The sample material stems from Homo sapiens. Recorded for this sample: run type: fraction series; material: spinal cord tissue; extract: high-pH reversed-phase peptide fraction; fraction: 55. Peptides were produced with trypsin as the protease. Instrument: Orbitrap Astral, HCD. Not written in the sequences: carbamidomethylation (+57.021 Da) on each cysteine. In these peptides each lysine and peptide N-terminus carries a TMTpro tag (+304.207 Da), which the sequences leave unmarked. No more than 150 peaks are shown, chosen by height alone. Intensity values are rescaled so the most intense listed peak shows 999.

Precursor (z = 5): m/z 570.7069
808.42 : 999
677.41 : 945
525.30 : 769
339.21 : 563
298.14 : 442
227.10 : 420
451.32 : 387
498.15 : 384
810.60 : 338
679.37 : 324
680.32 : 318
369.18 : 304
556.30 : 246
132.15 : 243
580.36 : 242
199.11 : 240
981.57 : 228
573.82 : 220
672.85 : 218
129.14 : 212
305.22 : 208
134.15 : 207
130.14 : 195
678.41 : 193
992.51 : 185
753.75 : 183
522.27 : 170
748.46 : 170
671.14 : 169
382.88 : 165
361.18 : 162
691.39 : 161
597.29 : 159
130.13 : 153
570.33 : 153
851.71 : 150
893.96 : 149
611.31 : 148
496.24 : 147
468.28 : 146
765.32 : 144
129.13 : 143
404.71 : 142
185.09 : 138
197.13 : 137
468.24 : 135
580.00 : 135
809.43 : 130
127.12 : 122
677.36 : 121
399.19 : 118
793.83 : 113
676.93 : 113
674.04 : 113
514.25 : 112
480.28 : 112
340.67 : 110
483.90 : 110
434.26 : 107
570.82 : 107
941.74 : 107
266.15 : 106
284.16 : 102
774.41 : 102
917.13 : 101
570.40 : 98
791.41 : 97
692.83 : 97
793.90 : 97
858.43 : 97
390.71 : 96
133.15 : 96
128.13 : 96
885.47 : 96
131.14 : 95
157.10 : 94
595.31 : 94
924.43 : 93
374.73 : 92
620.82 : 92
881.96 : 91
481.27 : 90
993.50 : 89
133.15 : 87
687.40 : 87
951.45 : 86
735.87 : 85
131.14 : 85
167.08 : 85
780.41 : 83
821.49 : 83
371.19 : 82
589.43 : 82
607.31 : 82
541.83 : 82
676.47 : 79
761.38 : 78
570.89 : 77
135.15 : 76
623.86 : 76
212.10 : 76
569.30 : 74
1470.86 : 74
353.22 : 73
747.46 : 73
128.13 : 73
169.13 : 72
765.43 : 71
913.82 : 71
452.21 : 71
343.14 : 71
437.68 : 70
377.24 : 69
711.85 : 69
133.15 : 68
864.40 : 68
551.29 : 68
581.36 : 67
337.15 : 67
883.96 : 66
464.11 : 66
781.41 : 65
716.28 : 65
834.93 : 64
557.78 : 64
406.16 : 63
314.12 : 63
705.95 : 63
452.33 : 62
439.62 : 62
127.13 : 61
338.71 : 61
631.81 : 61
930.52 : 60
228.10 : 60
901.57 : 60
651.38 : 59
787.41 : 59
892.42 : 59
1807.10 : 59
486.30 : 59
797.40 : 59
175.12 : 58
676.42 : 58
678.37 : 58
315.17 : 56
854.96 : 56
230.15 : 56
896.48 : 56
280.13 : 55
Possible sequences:
  YGPGEPSPVSETVVTPEAAPEK (prob. 0.90)
Calculated mass: 2848.4992 Da
Mass error: -0.4 ppm
Intensity explained: 46%
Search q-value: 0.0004
Taxon: Homo sapiens
Residues whose order the peaks leave open: P3-G4, P6-S7, P8-V14, T15-A18
Peak assignments:
127.12 → reporter
127.13 → reporter
128.13 → reporter
128.13 → reporter
129.13 → reporter
129.14 → reporter
130.13 → reporter
130.14 → reporter
131.14 → reporter
131.14 → reporter
132.15 → reporter
133.15 → reporter
133.15 → reporter
133.15 → reporter
134.15 → reporter
135.15 → reporter
212.10 → int GPG
266.15 → int SPV-H2O
280.13 → int PEA-H2O
284.16 → int SPV
298.14 → int PEA
305.22 → tag ion
339.21 → y3(2+)
369.18 → int PEAA
371.19 → int SPVS
374.73 → y4(2+)
399.19 → int TPEA
451.32 → y1
452.33 → y1 isotope
468.24 → int PSPVS
468.28 → b1
514.25 → int PVSET
525.30 → b2
573.82 → y8(2+)
580.36 → y2
597.29 → int PSPVSE
651.38 → a4
677.41 → y3
678.41 → y3 isotope
679.37 → b4
748.46 → y4
808.42 → b5
809.43 → b5 isotope
930.52 → y6-H2O
992.51 → b7